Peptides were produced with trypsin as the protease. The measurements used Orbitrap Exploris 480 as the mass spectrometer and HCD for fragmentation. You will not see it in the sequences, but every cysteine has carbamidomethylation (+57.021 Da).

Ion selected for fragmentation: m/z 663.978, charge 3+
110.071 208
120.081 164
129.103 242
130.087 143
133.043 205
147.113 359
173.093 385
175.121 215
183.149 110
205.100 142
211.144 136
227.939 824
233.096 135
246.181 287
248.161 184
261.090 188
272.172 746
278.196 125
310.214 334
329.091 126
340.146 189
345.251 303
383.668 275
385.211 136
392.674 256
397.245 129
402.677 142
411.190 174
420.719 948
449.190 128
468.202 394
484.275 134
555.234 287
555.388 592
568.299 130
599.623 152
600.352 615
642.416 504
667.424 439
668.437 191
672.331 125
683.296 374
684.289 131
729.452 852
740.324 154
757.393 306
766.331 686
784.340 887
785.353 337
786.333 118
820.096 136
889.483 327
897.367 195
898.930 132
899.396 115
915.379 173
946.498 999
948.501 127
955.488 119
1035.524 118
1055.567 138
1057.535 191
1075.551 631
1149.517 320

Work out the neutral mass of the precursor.
1988.912 Da, found by subtracting 1.00728 from the m/z and multiplying the difference by 3.

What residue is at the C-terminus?
Lysine, K.

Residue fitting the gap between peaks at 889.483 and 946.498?
With a residue mass of 57.021, glycine (G) matches the gap of 57.015.

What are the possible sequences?
- AMHQSQTMEGCSSPIVVK, probability 0.99

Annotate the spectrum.
y1 147.113, y2 246.181, y3 345.251, y5 555.388, y5++ 278.196, y6 642.416, y7 729.452, y8 889.483, y9 946.498, y10 1075.551, b3 340.146, b4 468.202, b5 555.234, b6 683.296, b7 784.340, b7++ 392.674, b8 915.379, y1-H2O 129.103, y1-NH3 130.087, y10-H2O 1057.535, b7-H2O 766.331, b7-H2O++ 383.668, b8-H2O 897.367, b8-H2O++ 449.190, int. PI-CO 183.149, int. TM-CO 205.100, int. PI 211.144, int. TM 233.096, int. ME 261.090, int. PIV 310.214, int. SSPI 385.211, int. SPIV 397.245, imm H 110.071, imm C(cam) 133.043

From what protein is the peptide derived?
CUGBP Elav-like family member 2 (Celf2, Q9Z0H4, Mus musculus), residues 191 to 208; it is shared, with other genes numbering 2.

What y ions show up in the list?
y1, y2, y3, y5, y6, y7, y8, y9 and y10.